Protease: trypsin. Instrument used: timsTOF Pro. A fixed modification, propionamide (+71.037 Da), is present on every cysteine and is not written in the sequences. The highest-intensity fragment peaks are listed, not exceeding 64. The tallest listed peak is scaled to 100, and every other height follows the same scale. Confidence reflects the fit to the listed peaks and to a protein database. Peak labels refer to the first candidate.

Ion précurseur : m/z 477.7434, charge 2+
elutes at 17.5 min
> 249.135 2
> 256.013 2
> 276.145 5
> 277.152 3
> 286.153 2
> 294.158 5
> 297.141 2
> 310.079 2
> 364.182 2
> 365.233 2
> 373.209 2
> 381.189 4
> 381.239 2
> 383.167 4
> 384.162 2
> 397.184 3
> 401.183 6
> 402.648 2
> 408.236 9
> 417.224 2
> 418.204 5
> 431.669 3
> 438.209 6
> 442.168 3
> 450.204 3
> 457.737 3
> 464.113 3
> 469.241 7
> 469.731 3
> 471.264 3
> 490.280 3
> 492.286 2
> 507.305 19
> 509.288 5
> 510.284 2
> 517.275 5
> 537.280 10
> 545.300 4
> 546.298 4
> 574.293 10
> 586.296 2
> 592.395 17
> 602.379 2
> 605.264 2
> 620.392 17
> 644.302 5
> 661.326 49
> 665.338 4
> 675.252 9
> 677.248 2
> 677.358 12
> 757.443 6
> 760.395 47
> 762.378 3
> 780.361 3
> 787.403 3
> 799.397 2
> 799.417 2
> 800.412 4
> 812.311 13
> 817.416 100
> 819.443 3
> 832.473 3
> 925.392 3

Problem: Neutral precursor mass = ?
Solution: It comes to 953.472 Da, via (m/z − 1.00728) × 2.

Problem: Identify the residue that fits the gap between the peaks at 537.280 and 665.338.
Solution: Taking the difference yields 128.058, in agreement with glutamine (Q), residue mass 128.059.

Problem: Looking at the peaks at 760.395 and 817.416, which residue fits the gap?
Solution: They sit 57.021 apart, and that matches glycine (G) (residue mass 57.021).

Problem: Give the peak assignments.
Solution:
418.204 y3
517.275 y4
574.293 y5
661.326 y6
760.395 y7
817.416 y8
294.158 b3
381.189 b4
438.209 b5
537.280 b6
665.338 b7
780.361 b8
401.183 y3-17
644.302 y6-17
799.397 y8-18
276.145 b3-18

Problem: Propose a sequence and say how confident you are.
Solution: HGVSGVQDR - 0.99

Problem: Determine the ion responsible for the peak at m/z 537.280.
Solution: That peak, m/z 537.280, is b6: the first 6 residues (HGVSGV), charge 1+.

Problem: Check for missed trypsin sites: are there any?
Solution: Zero.